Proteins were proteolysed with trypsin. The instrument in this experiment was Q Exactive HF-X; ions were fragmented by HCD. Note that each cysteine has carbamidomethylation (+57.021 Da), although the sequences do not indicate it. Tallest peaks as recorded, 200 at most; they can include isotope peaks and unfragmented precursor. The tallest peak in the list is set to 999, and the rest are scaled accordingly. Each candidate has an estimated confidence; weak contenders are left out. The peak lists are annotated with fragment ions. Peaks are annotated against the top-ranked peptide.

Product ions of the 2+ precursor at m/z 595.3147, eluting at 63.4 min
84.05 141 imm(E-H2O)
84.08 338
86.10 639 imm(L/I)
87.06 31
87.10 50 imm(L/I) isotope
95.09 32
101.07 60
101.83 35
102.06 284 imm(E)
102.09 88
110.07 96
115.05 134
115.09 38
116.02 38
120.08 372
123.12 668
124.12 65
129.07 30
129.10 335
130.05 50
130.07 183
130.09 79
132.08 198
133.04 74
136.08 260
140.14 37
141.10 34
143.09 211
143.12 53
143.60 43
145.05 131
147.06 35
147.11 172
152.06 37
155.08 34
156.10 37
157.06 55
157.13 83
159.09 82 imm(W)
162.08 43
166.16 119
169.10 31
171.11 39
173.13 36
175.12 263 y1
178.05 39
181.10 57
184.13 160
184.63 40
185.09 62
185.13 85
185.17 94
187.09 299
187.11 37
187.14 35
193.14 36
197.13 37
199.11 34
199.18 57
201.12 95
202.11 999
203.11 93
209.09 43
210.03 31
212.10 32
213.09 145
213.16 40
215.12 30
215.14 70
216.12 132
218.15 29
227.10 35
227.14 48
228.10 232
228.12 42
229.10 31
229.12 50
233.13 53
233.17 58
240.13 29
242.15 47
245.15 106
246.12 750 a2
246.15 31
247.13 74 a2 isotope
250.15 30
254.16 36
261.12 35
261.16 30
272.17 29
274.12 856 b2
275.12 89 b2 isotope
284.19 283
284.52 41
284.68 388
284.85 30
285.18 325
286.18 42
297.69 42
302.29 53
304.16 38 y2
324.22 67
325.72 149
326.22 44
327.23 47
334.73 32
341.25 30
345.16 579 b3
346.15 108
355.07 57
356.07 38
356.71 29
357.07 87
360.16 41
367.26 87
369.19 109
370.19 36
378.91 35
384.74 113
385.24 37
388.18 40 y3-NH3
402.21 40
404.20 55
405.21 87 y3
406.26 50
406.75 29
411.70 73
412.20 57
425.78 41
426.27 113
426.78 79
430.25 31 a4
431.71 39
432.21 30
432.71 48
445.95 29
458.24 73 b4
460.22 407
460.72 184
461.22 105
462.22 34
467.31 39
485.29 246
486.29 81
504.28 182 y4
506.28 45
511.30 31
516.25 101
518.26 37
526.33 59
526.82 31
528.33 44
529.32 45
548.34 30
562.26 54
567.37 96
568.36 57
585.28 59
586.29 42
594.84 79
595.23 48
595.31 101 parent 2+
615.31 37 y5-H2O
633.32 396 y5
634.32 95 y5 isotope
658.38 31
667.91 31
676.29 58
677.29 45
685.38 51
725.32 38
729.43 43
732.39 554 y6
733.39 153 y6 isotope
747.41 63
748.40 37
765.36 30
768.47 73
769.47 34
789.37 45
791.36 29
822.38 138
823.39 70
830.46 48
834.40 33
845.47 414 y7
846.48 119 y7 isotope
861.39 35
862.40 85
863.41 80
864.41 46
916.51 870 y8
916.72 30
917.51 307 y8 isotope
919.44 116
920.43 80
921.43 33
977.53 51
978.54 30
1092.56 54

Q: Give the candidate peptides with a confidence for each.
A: SWALVEVTER
Conf.: 99%

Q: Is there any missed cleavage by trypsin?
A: Count: 0.

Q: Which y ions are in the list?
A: y1, y2, y3, y4, y5, y6, y7 and y8.

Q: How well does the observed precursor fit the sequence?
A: The deviation from the calculated m/z of 595.3142 is +0.8 ppm.

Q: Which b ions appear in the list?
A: b2, b3 and b4.